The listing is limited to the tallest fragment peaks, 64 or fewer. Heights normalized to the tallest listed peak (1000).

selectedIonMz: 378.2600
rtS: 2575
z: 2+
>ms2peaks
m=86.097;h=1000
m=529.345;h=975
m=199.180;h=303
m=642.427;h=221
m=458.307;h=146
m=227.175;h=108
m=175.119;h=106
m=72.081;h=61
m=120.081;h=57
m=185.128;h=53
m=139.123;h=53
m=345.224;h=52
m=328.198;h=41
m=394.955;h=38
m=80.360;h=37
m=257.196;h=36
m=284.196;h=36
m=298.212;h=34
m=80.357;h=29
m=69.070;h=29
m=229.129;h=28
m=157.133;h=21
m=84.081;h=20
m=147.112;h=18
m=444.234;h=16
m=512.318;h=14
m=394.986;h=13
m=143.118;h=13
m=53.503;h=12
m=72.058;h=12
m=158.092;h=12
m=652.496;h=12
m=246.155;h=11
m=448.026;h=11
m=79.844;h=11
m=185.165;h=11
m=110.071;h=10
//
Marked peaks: {"86.097": "imm(L/I)", "529.345": "y5", "199.180": "a2", "642.427": "y6", "458.307": "y4", "227.175": "b2", "175.119": "y1", "72.081": "imm(V)", "185.128": "int LA", "345.224": "y3", "328.198": "y3-NH3", "284.196": "int ALV", "298.212": "b3", "229.129": "y2-NH3", "157.133": "int LA-CO", "512.318": "y5-NH3", "158.092": "y1-NH3", "246.155": "y2"}
Leading candidate: ILALVAR
How sure: high, 90%
Runners-up: LLALVAR (very low, 10%)
These differ only by I and L, which have the same mass.
Mass error: -1.4 ppm; Intensity explained: 88%; Backbone bonds with an ion: 6 of 6; Residues whose order the peaks leave open: none

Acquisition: Organism: Schistosoma mansoni. Sample conditions: material: esophageal fragment of adult worm; time: adult, 45 days after mouse infection. Enzymatic digestion was performed using trypsin. The experiment used Q Exactive HF as its mass spectrometer.